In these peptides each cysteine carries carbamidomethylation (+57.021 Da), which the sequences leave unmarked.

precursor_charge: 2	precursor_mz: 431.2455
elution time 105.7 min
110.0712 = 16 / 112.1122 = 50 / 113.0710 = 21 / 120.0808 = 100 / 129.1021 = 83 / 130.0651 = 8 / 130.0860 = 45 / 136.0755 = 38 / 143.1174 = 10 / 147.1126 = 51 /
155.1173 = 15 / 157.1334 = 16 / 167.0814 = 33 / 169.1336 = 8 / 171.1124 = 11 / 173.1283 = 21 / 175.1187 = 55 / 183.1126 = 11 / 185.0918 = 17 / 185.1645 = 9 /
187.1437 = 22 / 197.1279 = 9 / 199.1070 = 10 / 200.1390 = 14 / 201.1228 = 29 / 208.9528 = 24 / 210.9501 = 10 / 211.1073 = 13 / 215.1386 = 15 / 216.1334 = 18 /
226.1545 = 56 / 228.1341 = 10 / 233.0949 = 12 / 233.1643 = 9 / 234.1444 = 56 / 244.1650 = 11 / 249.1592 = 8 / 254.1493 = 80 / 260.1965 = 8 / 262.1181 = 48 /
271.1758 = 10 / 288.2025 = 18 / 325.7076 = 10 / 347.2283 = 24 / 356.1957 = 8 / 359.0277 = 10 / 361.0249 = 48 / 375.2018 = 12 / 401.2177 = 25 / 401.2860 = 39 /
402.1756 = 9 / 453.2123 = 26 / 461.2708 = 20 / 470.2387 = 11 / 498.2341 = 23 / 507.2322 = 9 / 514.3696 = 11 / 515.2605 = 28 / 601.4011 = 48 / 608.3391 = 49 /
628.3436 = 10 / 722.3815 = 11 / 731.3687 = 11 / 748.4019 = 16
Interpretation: (+26)-LNFNLSK, probability 75%; else none of these, probability 25%
Observed mass: 860.476 Da
Peaks accounted for:
112.11 → a1
120.08 → imm F
129.10 → y1-H2O
130.09 → y1-NH3
147.11 → y1
173.13 → int(LS-CO)
183.11 → int(LS-H2O)
200.14 → int(NL-CO)
201.12 → int(LS)
216.13 → y2-H2O
226.15 → a2
228.13 → int(NL)
234.14 → y2
254.15 → b2
262.12 → int(NF)
347.23 → y3
375.20 → int(FNL)
401.22 → b3
461.27 → y4
498.23 → b4-NH3
515.26 → b4
608.34 → y5
628.34 → b5
722.38 → y6

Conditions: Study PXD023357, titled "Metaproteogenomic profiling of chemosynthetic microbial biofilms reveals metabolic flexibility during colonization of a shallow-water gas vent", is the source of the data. The sample: organism: microbial mat metagenome (Epsilon- and Gammaproteobacteria); material: filamentous microbial biofilm; setting: shallow-water marine gas vent, about 3 m depth; extract: total protein, Laemmli buffer and urea, in-gel trypsin digest; method: label-free nanoLC-MS/MS, C18, Q Exactive HF, data-dependent acquisition. Proteolysis was carried out with trypsin.